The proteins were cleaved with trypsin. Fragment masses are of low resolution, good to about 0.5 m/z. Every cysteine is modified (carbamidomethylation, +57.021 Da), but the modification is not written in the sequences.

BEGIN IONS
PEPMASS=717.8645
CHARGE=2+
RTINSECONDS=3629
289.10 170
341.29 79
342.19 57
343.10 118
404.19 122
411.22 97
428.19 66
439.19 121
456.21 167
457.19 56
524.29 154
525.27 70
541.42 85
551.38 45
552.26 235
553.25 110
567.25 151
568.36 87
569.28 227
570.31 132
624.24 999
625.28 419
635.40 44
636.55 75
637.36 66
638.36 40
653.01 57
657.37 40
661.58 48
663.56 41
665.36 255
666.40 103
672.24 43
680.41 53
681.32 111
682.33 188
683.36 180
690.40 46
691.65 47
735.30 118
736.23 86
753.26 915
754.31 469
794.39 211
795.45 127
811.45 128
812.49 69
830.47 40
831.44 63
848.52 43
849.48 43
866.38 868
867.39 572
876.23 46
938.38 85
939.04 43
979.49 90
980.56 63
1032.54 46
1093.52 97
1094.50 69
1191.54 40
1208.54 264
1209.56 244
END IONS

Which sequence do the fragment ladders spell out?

The precursor's neutral mass is 1433.714 Da, given m/z 717.8645 and charge 2+.

y-ion series, C-terminus onward, starting at 19.018 (water plus a proton):
y2 289.10: +270.08 = a mass that would fit N + R
y3 404.19: +115.09 = D
y4 567.25: +163.06 = Y
y5 624.24: +56.99 = G
y6 753.26: +129.02 = E
y7 866.38: +113.12 = L/I
y8 979.49: +113.11 = L/I
y9 1093.52: +114.03 = N
y10 1208.54: +115.02 = D
From the last y ion up to MH+: 226.18 = a mass that would fit E + P, or L/I + L/I

b fragments, read from the N-terminus, starting with one proton (1.007):
b? 342.19: +341.18 = an unassigned stretch
b? 456.21: +114.02 = N
b? 569.28: +113.07 = L/I
b? 682.33: +113.05 = L/I
b? 811.45: +129.12 = E

Partial sequence: (226.18 Da)DNLLEGYD(270.08 Da). Any L could be I.

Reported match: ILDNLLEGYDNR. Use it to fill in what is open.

- IL: calculated 226.168, observed 226.18
- NR: calculated 270.144, observed 270.08
The whole peptide comes to 1433.715 Da, against 1433.714 measured.

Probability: 0.99
Peak annotations:
ion	m/z
y2 +NR	289.10
y3 +D	404.19
y4 +Y	567.25
y5 +G	624.24
y6 +E	753.26
y7 +L	866.38
y8 +L	979.49
y9 +N	1093.52
y10 +D	1208.54
b3 +ILD	342.19
b4 +N	456.21
b5 +L	569.28
b6 +L	682.33
b7 +E	811.45
y6-H2O	735.30
y10-NH3	1191.54
b4-NH3	439.19
b5-H2O	551.38
b5-NH3	552.26
b6-NH3	665.36
b7-NH3	794.39
a4	428.19
b4 13C	457.19
b5-NH3 13C	553.25
y5 13C	625.28
b6-NH3 13C	666.40
y6 13C	754.31
b7-NH3 13C	795.45
b7 13C	812.49
y7 13C	867.39
y8 13C	980.56
y9 13C	1094.50
y10 13C	1209.56